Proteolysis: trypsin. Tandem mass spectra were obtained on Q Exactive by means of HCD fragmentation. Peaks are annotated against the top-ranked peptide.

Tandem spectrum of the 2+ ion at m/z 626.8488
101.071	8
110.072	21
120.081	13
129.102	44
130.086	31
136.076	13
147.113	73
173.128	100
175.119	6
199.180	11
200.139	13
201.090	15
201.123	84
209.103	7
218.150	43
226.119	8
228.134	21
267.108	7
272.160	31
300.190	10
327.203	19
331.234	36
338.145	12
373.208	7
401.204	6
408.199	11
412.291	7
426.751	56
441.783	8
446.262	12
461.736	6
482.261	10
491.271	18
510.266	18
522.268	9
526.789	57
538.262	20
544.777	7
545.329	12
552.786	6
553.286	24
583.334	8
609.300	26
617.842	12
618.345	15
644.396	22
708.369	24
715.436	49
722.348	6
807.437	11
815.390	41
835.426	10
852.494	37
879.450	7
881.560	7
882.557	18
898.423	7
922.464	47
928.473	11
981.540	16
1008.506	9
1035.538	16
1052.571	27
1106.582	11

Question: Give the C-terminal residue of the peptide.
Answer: Lysine, i.e. K.

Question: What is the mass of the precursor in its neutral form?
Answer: Take the m/z, subtract 1.00728, multiply what remains by 2, and you get 1251.683 Da.

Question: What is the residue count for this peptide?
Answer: Peptide length = 12 residues.

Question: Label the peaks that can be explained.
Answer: 147.11 y1 | 218.15 y2 | 331.23 y3 | 446.26 y4 | 545.33 y5 | 644.40 y6 | 715.44 y7 | 852.49 y8 | 426.75 y8^2+ | 981.54 y9 | 491.27 y9^2+ | 1052.57 y10 | 526.79 y10^2+ | 583.33 y11^2+ | 201.12 b2 | 272.16 b3 | 401.20 b4 | 538.26 b5 | 609.30 b6 | 708.37 b7 | 807.44 b8 | 922.46 b9 | 461.74 b9^2+ | 1035.54 b10 | 1106.58 b11 | 129.10 y1-H2O | 130.09 y1-NH3 | 200.14 y2-H2O | 482.26 y9-H2O^2+ | 173.13 a2 | 373.21 a4 | 510.27 a5 | 617.84 prec-H2O^2+ | 209.10 int. HA | 267.11 int. EH | 338.15 int. AEH | 110.07 imm(H) | 618.35 prec-H2O^2+ M+1

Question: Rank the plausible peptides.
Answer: SLAEHAVVDLAK [99%]
Apparently also in the isolation window: GGIVLPEQAQDK (2+, m/z 627.84): 228.13 b3 | 327.20 b4 | 815.39 y7 | 928.47 y8